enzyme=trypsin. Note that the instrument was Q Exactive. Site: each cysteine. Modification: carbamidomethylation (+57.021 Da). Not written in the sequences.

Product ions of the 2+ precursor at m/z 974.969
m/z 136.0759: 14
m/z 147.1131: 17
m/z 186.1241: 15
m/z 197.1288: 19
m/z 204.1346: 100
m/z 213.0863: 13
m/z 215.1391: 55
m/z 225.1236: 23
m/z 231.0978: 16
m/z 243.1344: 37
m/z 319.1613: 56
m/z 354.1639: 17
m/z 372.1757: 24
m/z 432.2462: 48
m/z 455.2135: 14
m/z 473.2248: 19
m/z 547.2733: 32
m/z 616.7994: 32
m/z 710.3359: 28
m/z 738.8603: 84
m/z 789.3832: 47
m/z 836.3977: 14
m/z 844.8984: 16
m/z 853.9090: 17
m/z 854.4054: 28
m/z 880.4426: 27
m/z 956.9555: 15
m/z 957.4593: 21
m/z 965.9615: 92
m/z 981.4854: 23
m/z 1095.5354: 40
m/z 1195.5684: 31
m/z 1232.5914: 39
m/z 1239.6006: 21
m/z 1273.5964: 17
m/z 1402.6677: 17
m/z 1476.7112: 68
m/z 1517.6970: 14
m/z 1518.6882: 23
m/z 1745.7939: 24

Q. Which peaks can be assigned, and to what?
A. y1 (147.1131), y2 (204.1346), y3 (319.1613), y4 (432.2462), y5 (547.2733), y6 (710.3359), y8 (880.4426), y9 (981.4854), y10 (1095.5354), y11 (1232.5914), y11(2+) (616.7994), y13 (1476.7112), y13(2+) (738.8603), y14(2+) (789.3832), y15(2+) (853.9090), b2 (243.1344), b3 (372.1757), b4 (473.2248), b7 (854.4054), b11 (1239.6006), b12 (1402.6677), b13 (1517.6970), b15 (1745.7939), y2-H2O (186.1241), y15-H2O(2+) (844.8984), b2-H2O (225.1236), b3-H2O (354.1639), b4-H2O (455.2135), b7-H2O (836.3977), a2 (215.1391), p-H2O(2+) (965.9615), internal ET-H2O (213.0863), internal ET (231.0978), Imm-Y (136.0759), b13 M+1 (1518.6882)

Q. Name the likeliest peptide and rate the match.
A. EIETPFHNTGLYDLDGK
Certainty: secure, 99%
Could also be: none

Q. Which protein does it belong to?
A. Di-heme enzyme (EHO51_13200, A0A3G8M6H7, Methylocystis rosea), residues 247 to 263; it is shared, with other genes numbering 1.